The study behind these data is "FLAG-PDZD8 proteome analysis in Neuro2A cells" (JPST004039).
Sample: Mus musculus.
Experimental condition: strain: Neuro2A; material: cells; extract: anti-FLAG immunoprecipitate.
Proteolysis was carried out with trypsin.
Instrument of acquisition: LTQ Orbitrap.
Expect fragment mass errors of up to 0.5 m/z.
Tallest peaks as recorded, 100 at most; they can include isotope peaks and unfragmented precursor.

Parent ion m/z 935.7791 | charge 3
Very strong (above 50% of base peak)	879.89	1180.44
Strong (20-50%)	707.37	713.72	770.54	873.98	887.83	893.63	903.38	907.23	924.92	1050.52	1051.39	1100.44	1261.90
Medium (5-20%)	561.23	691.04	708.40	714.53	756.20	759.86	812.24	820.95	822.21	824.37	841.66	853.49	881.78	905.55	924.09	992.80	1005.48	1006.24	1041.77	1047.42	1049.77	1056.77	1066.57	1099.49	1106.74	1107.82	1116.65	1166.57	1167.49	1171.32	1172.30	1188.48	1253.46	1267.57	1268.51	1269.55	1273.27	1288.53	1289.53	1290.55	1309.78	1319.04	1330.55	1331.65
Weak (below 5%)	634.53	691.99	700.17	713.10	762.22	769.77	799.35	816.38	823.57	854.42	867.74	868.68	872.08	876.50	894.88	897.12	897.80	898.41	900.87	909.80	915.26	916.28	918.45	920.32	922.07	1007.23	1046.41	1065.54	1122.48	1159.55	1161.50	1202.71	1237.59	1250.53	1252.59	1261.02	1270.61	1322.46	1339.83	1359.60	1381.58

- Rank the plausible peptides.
  - VANYC[Carbamidomethyl]STHLLEHITTNEDFRAADK 99%

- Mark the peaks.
  m/z 707.37: y6+
m/z 708.40: y6+ isotope
m/z 713.72: b12++
m/z 759.86: y13++
m/z 992.80: b17++
m/z 1046.41: b9+
m/z 1065.54: y9+
m/z 1159.55: b10+
m/z 1166.57: y10+
m/z 1167.49: y10+ isotope
m/z 1267.57: y11+
m/z 1288.53: b11+
m/z 1330.55: b23++